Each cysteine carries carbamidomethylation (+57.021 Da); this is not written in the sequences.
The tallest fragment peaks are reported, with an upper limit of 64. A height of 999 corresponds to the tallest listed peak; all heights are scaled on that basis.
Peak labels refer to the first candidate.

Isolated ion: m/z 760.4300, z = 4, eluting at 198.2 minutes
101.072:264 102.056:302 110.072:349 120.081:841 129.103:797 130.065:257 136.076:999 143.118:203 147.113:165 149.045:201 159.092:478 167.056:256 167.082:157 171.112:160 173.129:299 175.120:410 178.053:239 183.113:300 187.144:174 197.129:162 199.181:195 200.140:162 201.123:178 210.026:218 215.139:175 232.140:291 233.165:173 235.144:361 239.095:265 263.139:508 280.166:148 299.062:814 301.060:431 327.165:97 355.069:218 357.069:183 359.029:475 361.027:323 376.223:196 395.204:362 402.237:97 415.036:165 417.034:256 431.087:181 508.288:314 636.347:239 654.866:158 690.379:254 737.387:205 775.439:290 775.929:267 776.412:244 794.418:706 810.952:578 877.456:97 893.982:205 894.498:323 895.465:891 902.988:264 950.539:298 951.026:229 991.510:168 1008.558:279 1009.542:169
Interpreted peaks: 175.120 is y(1) +R | 232.140 is y(2) +G | 395.204 is y(3) +Y | 508.288 is y(4) +L | 636.347 is y(5) +Q | 737.387 is y(6) +T | 794.418 is y(7) +G | 895.465 is y(8) +T | 1008.558 is y(9) +L | 263.139 is b(2) +VY | 376.223 is b(3) +L | 654.866 is b(11)^2 | 690.379 is b(12)^2 +A | 775.439 is b(14)^2 +LG | 810.952 is b(15)^2 +A | 902.988 is b(17)^2 +PS | 776.412 is y(7)-H2O | 877.456 is y(8)-H2O | 991.510 is y(9)-NH3 | 893.982 is b(17)-H2O^2 | 894.498 is b(17)-NH3^2 | 950.539 is b(18)-H2O^2 | 951.026 is b(18)-NH3^2 | 235.144 is a(2) | 143.118 is internal LG-CO | 171.112 is internal LG | 173.129 is internal SL-CO | 183.113 is internal SL-H2O | 187.144 is internal LT-CO | 197.129 is internal LT-H2O | 201.123 is internal SL | 215.139 is internal LT | 101.072 is immonium Q | 110.072 is immonium H | 120.081 is immonium F | 136.076 is immonium Y
Candidate peptides: {"VYLFLQPRGPHALGAPSLLLTGTQLYGR": 0.99}
Calculated monoisotopic mass: 3037.6865 Da | Precursor error: +1.4 ppm | From protein: Integrin alpha-IIb (ITGA2B, P08514) | Residues: 359-386

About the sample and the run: Taxon: Homo sapiens. Sample details: material: peripheral blood mononuclear cells; treatment: inflammatory stimulation; extract: cytoplasmic protein fraction; method: Q Exactive, shotgun LC-MS/MS. The peptides result from digestion with trypsin. The peptide ions were fragmented by HCD.